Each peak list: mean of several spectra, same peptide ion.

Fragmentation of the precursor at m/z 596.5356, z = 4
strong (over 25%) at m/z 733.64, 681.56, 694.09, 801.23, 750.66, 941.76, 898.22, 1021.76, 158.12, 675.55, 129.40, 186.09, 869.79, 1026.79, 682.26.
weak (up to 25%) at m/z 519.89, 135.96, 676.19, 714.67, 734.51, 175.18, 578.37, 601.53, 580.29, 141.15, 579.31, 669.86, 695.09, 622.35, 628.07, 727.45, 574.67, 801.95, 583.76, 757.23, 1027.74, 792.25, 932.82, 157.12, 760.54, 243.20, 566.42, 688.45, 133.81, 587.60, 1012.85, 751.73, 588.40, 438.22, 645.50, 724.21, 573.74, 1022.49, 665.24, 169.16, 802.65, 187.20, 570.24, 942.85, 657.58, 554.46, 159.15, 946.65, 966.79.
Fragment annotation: 175.18 (y1); 601.53 (y10^2); 665.24 (y11^2); 694.09 (y12^2); 750.66 (y13^2); 801.23 (y14^2); 869.79 (y15^2); 580.29 (y15^3); 898.22 (y16^2); 941.76 (y17^2); 1021.76 (y18^2); 681.56 (y18^3); 714.67 (y19^3); 733.64 (y20^3); 757.23 (y21^3); 186.09 (b2); 243.20 (b3); 157.12 (y1-18); 169.16 (b2-17); 158.12 (a2); 135.96 (imm. Y)
ID: NAGVC(cam)SGHTLGQYYGLGSETRR
Posterior probability: 99%
Elemental formula: C99H155N33O34S; Calculated monoisotopic mass: 2382.1135 Da; Explained intensity: 55%; Bonds covered: 13 of 21; Order not fixed by the main ion series: Y13-R21

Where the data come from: Species: Zea mays. Precursors were fragmented using HCD. Fragments were measured at unit resolution, so match them within 0.5 m/z.